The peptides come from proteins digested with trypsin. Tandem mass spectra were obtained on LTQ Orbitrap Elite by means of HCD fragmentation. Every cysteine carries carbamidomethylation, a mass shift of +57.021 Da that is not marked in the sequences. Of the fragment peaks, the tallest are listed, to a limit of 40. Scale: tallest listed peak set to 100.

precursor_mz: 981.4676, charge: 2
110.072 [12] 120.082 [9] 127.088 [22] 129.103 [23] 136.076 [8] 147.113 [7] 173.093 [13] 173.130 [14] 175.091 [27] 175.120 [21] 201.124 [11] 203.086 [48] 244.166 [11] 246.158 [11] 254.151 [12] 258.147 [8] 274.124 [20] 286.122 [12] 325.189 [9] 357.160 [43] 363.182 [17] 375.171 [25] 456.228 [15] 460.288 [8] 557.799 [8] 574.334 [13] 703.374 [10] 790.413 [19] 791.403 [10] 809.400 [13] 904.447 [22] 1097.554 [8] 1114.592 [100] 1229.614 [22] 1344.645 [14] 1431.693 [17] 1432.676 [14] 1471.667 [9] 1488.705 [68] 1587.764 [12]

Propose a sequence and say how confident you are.
AMATVGSDDPINSENTLAR
Match confidence: 0.99

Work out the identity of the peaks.
y10 = 1114.59 | y14 = 1488.71 | b2 = 203.09 | b4-H2O = 357.16 | a2 = 175.09 | b4 = 375.17 | y11 = 1229.61 | y8 = 904.45 | y1 = 175.12 | b3 = 274.12 | y7 = 790.41 | y13 = 1431.69 | b5-H2O = 456.23 | int TV-CO = 173.13 | y12 = 1344.65 | int AT = 173.09 | y5 = 574.33 | y15 = 1587.76 | int TV = 201.12 | y2 = 246.16 | y6 = 703.37 | y14-NH3 = 1471.67 | int PIN = 325.19 | y4 = 460.29 | int TVG = 258.15 | y10-NH3 = 1097.55 | y10++ = 557.80

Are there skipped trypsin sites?
Missed sites: 0.

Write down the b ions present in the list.
b2, b3 and b4.

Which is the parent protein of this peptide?
Aminopeptidase (CAALFM_C303560WA, Q5AEB4), residues 251 to 269.